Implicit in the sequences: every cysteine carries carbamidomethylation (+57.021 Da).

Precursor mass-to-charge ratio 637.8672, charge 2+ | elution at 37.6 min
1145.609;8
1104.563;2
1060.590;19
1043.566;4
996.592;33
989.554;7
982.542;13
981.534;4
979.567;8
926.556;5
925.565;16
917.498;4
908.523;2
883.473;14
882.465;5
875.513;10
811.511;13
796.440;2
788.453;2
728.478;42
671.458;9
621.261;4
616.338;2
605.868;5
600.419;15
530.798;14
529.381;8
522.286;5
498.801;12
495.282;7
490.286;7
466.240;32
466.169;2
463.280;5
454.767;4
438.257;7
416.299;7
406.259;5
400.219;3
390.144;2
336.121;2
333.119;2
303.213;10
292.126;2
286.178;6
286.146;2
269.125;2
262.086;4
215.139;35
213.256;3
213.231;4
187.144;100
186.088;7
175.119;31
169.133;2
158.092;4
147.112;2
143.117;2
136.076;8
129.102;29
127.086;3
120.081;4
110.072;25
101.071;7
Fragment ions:
175.12: y1 +R
303.21: y2 +K
416.30: y3 +I
529.38: y4 +L
600.42: y5 +A
671.46: y6 +A
728.48: y7 +G
875.51: y8 +M[+15.9949]
438.26: y8++
989.55: y9 +N
495.28: y9++
1060.59: y10 +A
530.80: y10++
215.14: b2 +TI
286.18: b3 +A
400.22: b4 +N
158.09: y1-NH3
811.51: y8-CH4SO
406.26: y8-CH4SO++
463.28: y9-CH4SO++
996.59: y10-CH4SO
1043.57: y10-NH3
498.80: y10-CH4SO++
522.29: y10-NH3++
908.52: b10-CH4SO
187.14: a2
605.87: parent-CH4SO++
186.09: internal AN
262.09: internal NM[+15.9949]
390.14: internal ANM[+15.9949]G
Plausible peptides: {"TIANM[+15.9949]GAALIKR": "confident, 99%"}
Molecular formula: C54H99N17O16S
Calculated monoisotopic mass: 1273.7176 Da
Precursor error: +1.7 ppm
Explained intensity: 65%
Bond coverage: 10 of 11
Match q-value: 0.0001
From protein: Vitellogenin domain-containing protein (DPMN_192633, A0A9D4BFA6)
Location: 517-528
Protein's organism: Dreissena polymorpha
Residues the ladder does not order: T1-I2

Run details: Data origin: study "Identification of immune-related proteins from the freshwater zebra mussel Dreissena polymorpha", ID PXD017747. The sample was sourced from Dreissena polymorpha. Proteolysis was carried out with trypsin. Instrument of acquisition: Q Exactive HF.